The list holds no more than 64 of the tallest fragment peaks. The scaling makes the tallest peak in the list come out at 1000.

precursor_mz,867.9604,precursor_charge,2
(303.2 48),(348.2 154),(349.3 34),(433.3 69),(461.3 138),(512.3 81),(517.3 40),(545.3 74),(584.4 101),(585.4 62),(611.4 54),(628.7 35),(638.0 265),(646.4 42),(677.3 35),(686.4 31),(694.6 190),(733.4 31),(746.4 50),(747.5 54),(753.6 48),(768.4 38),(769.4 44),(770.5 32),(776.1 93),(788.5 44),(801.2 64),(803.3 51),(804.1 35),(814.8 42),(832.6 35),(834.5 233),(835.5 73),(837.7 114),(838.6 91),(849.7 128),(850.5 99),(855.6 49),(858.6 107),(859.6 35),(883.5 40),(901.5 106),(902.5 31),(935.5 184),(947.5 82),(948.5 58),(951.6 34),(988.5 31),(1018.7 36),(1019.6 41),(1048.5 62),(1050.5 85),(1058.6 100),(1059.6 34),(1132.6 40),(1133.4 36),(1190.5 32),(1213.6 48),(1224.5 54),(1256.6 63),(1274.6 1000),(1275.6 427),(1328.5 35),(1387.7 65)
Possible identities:
1. ALYLPETLSTEEQLK: confident, 99%
Modified residues: none; Explained intensity: 59%; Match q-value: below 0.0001; Order not fixed by the main ion series: P5-E6, E12-K15
Matched peaks:
y11 1274.6
y11 13C 1275.6
y11(2+) 638.0
y7 834.5
y12(2+) 694.6
b3 348.2
b4 461.3
b8 901.5
y13(2+) 776.1
y8 947.5
y7 13C 835.5
a4 433.3
y12 1387.7
y11-H2O 1256.6
y9 1048.5
y8 13C 948.5
y6 747.5
b7 788.5
y5 646.4
y4 517.3
b8-H2O 883.5
y14(2+) 832.6
b8 13C 902.5
b9 988.5

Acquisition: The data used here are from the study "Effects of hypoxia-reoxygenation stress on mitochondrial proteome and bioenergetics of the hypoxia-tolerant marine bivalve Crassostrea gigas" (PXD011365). Taxonomy: Magallana gigas. Sample details: material: gill mitochondria; extract: phosphoprotein-enriched mitochondrial proteins. enzyme=trypsin. Fragment tolerance: 0.5 m/z.